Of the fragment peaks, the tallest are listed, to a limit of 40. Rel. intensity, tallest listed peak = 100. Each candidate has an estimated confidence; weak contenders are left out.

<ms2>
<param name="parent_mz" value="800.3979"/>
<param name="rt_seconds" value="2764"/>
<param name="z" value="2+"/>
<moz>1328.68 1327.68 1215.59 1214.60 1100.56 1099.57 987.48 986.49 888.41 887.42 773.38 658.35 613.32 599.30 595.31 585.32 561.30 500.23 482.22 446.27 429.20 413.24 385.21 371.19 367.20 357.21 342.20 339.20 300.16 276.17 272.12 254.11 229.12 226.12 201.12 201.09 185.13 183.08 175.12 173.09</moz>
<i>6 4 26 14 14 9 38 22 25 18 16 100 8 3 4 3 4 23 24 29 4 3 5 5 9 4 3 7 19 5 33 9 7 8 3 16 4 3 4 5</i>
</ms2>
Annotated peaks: 173.09 [a2], 175.12 [y1], 183.08 [b2-18], 185.13 [AL internal], 201.09 [b2], 201.12 [LD-28 internal], 229.12 [LD internal], 254.11 [b3-18], 272.12 [b3], 276.17 [y2], 300.16 [ALD internal], 342.20 [LDI internal], 357.21 [a4], 367.20 [b4-18], 371.19 [AALD internal], 385.21 [b4], 413.24 [ALDI internal], 446.27 [y4], 482.22 [b5-18], 500.23 [b5], 561.30 [y5], 585.32 [a6], 595.31 [b6-18], 613.32 [b6], 658.35 [y6], 773.38 [y7], 888.41 [y8], 987.48 [y9], 1100.56 [y10], 1215.59 [y11], 1328.68 [y12]
Peptide: EAALDIVN(+0.98)DPN(+0.98)GITR
Match probability: 0.98
Competing matches: -
Modified residues: deamidation on N8 and deamidation on N11
Chemical formula: C67H110N18O27
Precursor error: +1.5 ppm
Cleavages seen: 12 of 14
Measured neutral mass: 1598.781 Da
Residues whose order the peaks leave open: E1-A2, G12-I13

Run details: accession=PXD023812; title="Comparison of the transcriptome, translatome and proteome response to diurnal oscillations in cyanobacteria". The sample derives from Synechocystis sp. PCC 6803 substr. GT-I. The sample: strain: PCC 6803 substrain GT-I; material: cells; medium: BG-11; setting: turbidostat photobioreactor, artificial day-night light regime, 7% CO2. The protein sample was treated with trypsin for digestion. Spectra from Q Exactive HF, fragmentation method HCD.